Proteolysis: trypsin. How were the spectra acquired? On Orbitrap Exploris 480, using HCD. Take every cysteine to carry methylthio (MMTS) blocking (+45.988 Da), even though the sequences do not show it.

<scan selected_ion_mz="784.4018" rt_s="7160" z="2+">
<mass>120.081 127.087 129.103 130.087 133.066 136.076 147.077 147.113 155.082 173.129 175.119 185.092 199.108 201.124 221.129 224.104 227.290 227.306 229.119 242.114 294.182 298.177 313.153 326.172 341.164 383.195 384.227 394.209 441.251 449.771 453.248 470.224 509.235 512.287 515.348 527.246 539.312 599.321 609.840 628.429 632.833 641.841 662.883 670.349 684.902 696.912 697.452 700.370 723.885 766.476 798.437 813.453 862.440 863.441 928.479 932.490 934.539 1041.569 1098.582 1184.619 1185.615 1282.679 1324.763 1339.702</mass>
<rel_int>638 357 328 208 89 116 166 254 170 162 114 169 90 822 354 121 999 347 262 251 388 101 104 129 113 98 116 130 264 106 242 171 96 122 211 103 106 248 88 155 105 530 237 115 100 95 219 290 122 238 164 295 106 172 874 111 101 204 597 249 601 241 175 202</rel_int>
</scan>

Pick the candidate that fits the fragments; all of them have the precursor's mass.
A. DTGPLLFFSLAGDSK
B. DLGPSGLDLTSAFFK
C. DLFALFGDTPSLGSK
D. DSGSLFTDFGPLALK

Option B. Count of matched b and y ions: 2 for A, 19 for B, 4 for C and 1 for D.

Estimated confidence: 99%
Ions assigned:
  928.479 y8+
  201.124 a2+
  120.081 F immonium
  1185.615 y11+
  1098.582 y10+
  641.841 y12++
  294.182 y2+
  127.087 internal-GP-CO
  129.103 y1-H2O+
  813.453 y7+
  700.370 y6+
  441.251 y3+
  229.119 b2+
  147.113 y1+
  242.114 internal-GPS
  599.321 y5+
  1282.679 y12+
  130.087 y1-NH3+
  1041.569 y9+
  1339.702 y13+
  470.224 b5+
  155.082 internal-GP
  185.092 internal-PS
  512.287 y4+
  224.104 internal-GPS-H2O
  670.349 y13++
  632.833 y12-H2O++
  527.246 b6+
  383.195 b4+
  509.235 b6-H2O+